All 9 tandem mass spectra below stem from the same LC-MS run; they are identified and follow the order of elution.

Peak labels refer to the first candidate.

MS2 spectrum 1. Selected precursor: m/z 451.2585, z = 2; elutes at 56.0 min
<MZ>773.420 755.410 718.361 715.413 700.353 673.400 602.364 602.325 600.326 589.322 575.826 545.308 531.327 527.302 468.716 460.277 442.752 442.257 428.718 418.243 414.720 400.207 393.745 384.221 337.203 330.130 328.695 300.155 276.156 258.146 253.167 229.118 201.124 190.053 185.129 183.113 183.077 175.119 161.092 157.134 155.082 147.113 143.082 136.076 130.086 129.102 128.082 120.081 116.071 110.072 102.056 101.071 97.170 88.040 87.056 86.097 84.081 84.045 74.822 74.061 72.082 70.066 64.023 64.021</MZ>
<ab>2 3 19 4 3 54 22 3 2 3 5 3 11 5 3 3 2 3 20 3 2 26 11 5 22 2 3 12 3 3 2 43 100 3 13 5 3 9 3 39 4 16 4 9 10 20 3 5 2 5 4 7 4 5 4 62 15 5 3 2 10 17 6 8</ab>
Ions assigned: 147.113 y1 +K, 418.243 y3 +RD, 531.327 y4 +L, 602.364 y5 +A, 673.400 y6 +A, 337.203 y6++, 393.745 y7++ +L, 229.118 b2 +DL, 300.155 b3 +A, 755.410 b7, 129.102 y1-H2O, 130.086 y1-NH3, 328.695 y6-NH3++, 88.040 a1, 201.124 a2, 442.257 precursor-H2O++, 442.752 precursor-NH3++, 143.082 int(AA), 157.134 int(LA-CO), 185.129 int(LA), 84.081 Imm-K-NH3, 86.097 Imm-L/I
Putative peptide: DLAALRDK (0.99)
Modified residues: none | Protein: Spectrin alpha chain (alpha-Spec, P13395) | Protein positions: 1229-1236 | Residues the ladder does not order: R6-D7

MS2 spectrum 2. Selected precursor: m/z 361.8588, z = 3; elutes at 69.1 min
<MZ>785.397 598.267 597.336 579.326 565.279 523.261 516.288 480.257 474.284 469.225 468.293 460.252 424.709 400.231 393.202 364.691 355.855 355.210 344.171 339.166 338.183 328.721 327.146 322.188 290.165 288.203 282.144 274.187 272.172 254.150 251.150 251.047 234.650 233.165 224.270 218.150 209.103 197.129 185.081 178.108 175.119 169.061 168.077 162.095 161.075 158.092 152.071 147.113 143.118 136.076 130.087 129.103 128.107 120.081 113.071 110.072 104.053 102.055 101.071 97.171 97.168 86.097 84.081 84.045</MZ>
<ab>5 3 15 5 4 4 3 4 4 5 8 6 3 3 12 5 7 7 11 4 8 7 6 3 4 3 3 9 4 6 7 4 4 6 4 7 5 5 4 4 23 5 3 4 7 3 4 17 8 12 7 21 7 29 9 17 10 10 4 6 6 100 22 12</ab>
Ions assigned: 147.113 y1 +K, 218.150 y2 +A, 355.210 y3 +H, 178.108 y3++, 468.293 y4 +L, 234.650 y4++, 597.336 y5 +E, 364.691 y6++ +M, 785.397 y7 +G, 393.202 y7++, 129.103 y1-H2O, 130.087 y1-NH3, 579.326 y5-H2O, 290.165 y5-H2O++, 168.077 b2-H2O, 169.061 b2-NH3, 282.144 b3-NH3, 338.183 b4-H2O, 339.166 b4-NH3, 598.267 b6-H2O, 424.709 b8-H2O++, 101.071 a1, 158.092 a2, 355.855 precursor-H2O+++, 209.103 int(HA), 251.150 int(LH), 322.188 int(LHA), 84.045 Imm-E-H2O, 84.081 Imm-K-NH3, 86.097 Imm-L/I, 102.055 Imm-E, 104.053 Imm-M, 110.072 Imm-H
Putative peptide: QGIGMELHAK (0.99)
Modified residues: none | Protein: SD01848p (CPT2, Q8MQY1) | Protein positions: 114-123 | Residues the ladder does not order: Q1-I3

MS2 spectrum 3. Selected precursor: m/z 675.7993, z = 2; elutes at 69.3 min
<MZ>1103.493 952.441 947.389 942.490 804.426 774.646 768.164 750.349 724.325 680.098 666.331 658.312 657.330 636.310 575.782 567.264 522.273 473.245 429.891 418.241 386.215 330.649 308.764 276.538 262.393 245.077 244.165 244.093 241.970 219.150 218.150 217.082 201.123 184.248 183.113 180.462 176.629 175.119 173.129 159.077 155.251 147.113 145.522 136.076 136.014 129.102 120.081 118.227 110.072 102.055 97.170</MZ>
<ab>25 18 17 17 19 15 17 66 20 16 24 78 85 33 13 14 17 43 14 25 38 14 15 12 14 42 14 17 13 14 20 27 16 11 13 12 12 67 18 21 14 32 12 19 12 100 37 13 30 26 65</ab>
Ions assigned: 175.119 y1 +R, 386.215 y4 +PGG, 473.245 y5 +S, 636.310 y6 +Y, 750.349 y7 +N, 245.077 b2 +DE, 217.082 a2, 244.093 int(EGG), 102.055 Imm-E, 136.076 Imm-Y
Putative peptide: DEEGGINYSPGGR (0.99)
Modified residues: none | Protein: La-related protein Larp4B (Larp4B, Q9I7T7) | Protein positions: 842-854 | Residues the ladder does not order: D1-E2, E3-I6, P10-G12

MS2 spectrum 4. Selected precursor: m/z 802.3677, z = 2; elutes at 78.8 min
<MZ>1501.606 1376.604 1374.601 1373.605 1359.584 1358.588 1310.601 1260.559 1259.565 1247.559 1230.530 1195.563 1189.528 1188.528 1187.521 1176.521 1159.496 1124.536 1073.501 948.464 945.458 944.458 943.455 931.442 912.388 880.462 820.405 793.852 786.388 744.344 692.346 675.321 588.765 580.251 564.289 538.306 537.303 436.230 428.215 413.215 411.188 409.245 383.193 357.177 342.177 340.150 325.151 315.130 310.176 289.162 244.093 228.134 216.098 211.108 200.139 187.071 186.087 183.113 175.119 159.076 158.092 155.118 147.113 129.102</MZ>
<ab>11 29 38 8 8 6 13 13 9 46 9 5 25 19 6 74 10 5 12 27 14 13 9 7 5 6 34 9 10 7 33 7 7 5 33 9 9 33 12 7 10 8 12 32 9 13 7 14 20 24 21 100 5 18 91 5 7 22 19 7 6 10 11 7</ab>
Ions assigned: 175.119 y1 +R, 289.162 y2 +N, 436.230 y3 +F, 564.289 y4 +Q, 692.346 y5 +Q, 820.405 y6 +Q, 948.464 y7 +Q, 1176.521 y8 +C[Nethylmaleimide], 588.765 y8++, 1247.559 y9 +A, 1376.604 y10 +E, 228.134 b2 +LN, 357.177 b3 +E, 428.215 b4 +A, 912.388 b7 +C[Nethylmaleimide]QQ, 158.092 y1-NH3, 675.321 y5-NH3, 931.442 y7-NH3, 1159.496 y8-NH3, 580.251 y8-NH3++, 1230.530 y9-NH3, 1358.588 y10-H2O, 1359.584 y10-NH3, 211.108 b2-NH3, 340.150 b3-NH3, 411.188 b4-NH3, 200.139 a2, 793.852 precursor-NH3++, 216.098 int(NE-CO), 244.093 int(NE), 315.130 int(NEA)
Putative peptide: LNEAC[Nethylmaleimide]QQQQFNR (0.99)
Modified residues: N-ethylmaleimide on C5 | Protein: Spectrin alpha chain (alpha-Spec, P13395) | Protein positions: 677-688 | Residues the ladder does not order: L1-N2

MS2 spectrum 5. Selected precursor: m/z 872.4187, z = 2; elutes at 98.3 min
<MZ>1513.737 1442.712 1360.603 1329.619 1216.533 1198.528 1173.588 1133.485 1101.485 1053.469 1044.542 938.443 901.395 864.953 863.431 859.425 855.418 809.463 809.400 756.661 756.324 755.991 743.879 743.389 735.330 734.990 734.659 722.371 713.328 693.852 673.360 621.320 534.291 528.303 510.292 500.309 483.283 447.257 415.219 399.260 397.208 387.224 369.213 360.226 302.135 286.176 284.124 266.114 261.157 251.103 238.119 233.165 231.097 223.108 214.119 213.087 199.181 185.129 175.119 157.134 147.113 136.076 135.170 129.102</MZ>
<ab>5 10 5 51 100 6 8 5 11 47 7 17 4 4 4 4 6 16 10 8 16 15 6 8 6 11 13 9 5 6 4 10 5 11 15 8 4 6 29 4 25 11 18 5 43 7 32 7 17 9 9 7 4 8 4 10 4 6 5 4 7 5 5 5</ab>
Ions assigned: 147.113 y1 +K, 261.157 y2 +N, 360.226 y3 +V, 447.257 y4 +S, 534.291 y5 +S, 621.320 y6 +S, 722.371 y7 +T, 809.400 y8 +S, 938.443 y9 +E, 1053.469 y10 +D, 1216.533 y11 +Y, 1329.619 y12 +L, 1442.712 y13 +L, 1513.737 y14 +A, 231.097 b2 +ET, 302.135 b3 +A, 415.219 b4 +L, 528.303 b5 +L, 129.102 y1-H2O, 1198.528 y11-H2O, 213.087 b2-H2O, 284.124 b3-H2O, 397.208 b4-H2O, 510.292 b5-H2O, 673.360 b6-H2O, 387.224 a4, 500.309 a5, 157.134 int(AL-CO), 185.129 int(AL), 214.119 int(VN), 286.176 int(TAL), 399.260 int(TALL), 136.076 Imm-Y
Putative peptide: ETALLYDESTSSSVNK (0.99)
Modified residues: none | Residues the ladder does not order: E1-T2

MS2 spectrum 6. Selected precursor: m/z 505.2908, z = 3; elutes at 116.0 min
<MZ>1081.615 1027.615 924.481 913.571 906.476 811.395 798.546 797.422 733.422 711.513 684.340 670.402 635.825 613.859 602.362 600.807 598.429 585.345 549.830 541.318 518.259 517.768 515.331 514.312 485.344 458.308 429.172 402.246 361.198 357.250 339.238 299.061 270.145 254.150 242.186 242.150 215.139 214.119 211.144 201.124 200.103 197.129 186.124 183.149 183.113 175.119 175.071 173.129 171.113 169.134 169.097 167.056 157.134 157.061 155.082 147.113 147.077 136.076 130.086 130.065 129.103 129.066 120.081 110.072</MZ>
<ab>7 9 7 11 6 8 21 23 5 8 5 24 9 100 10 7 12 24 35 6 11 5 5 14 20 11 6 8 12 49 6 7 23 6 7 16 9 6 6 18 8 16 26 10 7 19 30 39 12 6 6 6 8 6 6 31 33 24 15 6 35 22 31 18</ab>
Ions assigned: 147.113 y1 +K, 357.250 y3 +PL, 485.344 y4 +K, 598.429 y5 +L, 711.513 y6 +L, 798.546 y7 +S, 913.571 y8 +D, 1027.615 y9 +N, 514.312 y9++, 549.830 y10++ +A, 585.345 y11++ +A, 613.859 y12++ +G, 670.402 y13++ +L, 175.071 b2 +SS, 129.103 y1-H2O, 130.086 y1-NH3, 242.186 y2-H2O, 339.238 y3-H2O, 541.318 y10-NH3++, 157.061 b2-H2O, 270.145 b3-H2O, 147.077 a2, 129.066 int(GA), 171.113 int(LG), 173.129 int(SL-CO), 183.113 int(SL-H2O), 183.149 int(PL-CO), 200.103 int(GAA), 201.124 int(SL), 211.144 int(PL), 242.150 int(LGA)
Putative peptide: SSLGAANDSLLKPLK (0.99)
Modified residues: none | Residues the ladder does not order: P13-L14

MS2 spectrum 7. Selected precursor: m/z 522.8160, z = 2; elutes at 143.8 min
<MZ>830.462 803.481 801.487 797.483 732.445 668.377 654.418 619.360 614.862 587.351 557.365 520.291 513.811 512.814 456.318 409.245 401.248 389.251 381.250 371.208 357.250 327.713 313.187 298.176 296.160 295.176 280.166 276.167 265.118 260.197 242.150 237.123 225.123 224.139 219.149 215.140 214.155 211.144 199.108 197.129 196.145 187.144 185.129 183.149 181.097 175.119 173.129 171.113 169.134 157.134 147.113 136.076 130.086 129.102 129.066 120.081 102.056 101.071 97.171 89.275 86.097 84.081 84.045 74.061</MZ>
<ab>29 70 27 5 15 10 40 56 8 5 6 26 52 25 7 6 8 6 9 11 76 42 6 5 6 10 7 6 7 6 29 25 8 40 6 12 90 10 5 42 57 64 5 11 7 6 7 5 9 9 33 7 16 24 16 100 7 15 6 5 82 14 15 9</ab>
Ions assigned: 175.119 y1 +R, 276.167 y2 +T, 389.251 y3 +L, 520.291 y4 +M, 619.360 y5 +V, 732.445 y6 +I, 803.481 y7 +A, 242.150 b2 +QI, 313.187 b3 +A, 224.139 b2-H2O, 225.123 b2-NH3, 295.176 b3-H2O, 296.160 b3-NH3, 409.245 b4-NH3, 101.071 a1, 214.155 a2, 513.811 precursor-H2O++, 74.061 Imm-T, 84.045 Imm-Q-NH3, 86.097 Imm-L/I
Putative peptide: QIAIVMLTR (0.99)
Modified residues: none | Protein: Importin-9 (Ipo9, Q9VGP4) | Protein positions: 67-75 | Residues the ladder does not order: Q1-I2

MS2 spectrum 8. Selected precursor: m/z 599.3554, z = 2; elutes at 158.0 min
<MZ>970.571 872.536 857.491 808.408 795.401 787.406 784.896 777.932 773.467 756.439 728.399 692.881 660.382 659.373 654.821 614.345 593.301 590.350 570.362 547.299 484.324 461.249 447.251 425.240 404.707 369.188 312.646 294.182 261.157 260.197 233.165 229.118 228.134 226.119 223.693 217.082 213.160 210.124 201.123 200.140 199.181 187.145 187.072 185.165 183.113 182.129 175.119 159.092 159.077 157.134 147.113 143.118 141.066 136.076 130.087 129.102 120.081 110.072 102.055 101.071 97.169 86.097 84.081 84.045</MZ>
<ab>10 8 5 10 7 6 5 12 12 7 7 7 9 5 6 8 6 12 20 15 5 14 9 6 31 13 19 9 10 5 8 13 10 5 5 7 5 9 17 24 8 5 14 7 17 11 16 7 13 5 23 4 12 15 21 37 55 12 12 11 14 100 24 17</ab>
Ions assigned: 147.113 y1 +K, 261.157 y2 +N, 570.362 y5 +PLV, 756.439 y6 +W, 857.491 y7 +T, 970.571 y8 +L, 228.134 b2 +QV, 129.102 y1-H2O, 130.087 y1-NH3, 210.124 b2-H2O, 425.240 b4-NH3, 101.071 a1, 200.140 a2, 590.350 precursor-H2O++, 84.045 Imm-Q-NH3, 84.081 Imm-K-NH3, 86.097 Imm-L/I, 159.092 Imm-W
Putative peptide: QVLTWPLVNK (0.99)
Modified residues: none | Protein: Ketimine reductase mu-crystallin (Dmel\CG4872, Q8SY58) | Protein positions: 16-25 | Residues the ladder does not order: Q1-V2, P6-V8
Likely also present: RSQHDLAIVIIPQFR [z=3] - 175.119 y1, 547.299 y4, 660.382 y5, 773.467 y6, 808.408 b7, 872.536 y7

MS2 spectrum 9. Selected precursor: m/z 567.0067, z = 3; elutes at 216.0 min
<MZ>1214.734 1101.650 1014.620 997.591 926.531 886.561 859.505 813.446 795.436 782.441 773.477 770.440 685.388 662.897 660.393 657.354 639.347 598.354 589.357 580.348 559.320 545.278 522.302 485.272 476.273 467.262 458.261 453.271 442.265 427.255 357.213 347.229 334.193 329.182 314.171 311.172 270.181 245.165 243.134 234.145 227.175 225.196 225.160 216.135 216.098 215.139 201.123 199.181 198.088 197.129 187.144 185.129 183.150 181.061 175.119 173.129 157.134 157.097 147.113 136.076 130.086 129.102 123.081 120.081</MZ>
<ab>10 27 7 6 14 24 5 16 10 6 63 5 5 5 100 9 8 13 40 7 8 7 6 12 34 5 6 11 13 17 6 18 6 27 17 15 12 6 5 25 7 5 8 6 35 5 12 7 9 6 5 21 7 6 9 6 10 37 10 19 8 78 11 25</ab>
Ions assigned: 147.113 y1 +K, 234.145 y2 +S, 347.229 y3 +I, 476.273 y4 +E, 589.357 y5 +I, 660.393 y6 +A, 773.477 y7 +L, 886.561 y8 +L, 1014.620 y9 +Q, 1101.650 y10 +S, 1214.734 y11 +I, 157.097 b2 +GV, 270.181 b3 +L, 357.213 b4 +S, 485.272 b5 +Q, 598.354 b6 +I, 685.388 b7 +S, 813.446 b8 +Q, 926.531 b9 +L, 130.086 y1-NH3, 216.135 y2-H2O, 458.261 y4-H2O, 997.591 y9-NH3, 662.897 y12-H2O++, 467.262 b5-H2O, 580.348 b6-H2O, 795.436 b8-H2O, 129.102 a2, 157.134 int(LA-CO), 173.129 int(LS-CO), 185.129 int(LA), 198.088 int(SQ-H2O), 199.181 int(LL-CO), 201.123 int(LS), 215.139 int(IE-CO), 216.098 int(SQ), 227.175 int(LL), 243.134 int(IE), 311.172 int(LSQ-H2O), 314.171 int(AIE), 329.182 int(LSQ), 427.255 int(LAIE), 442.265 int(LSQI)
Putative peptide: GVLSQISQLLAIEISK (0.99)
Modified residues: none | Protein: Protein purity of essence (poe, Q9VLT5) | Protein positions: 4330-4345 | Residues the ladder does not order: G1-V2

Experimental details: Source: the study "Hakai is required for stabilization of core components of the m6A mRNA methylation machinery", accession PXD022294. The sample analysed here came from Drosophila melanogaster. Conditions of this sample: strain: S2R+; material: cells; genotype: control knockdown (lacZ dsRNA). Digestion enzyme: trypsin. Fragmentation by HCD; spectra measured on Q Exactive Plus.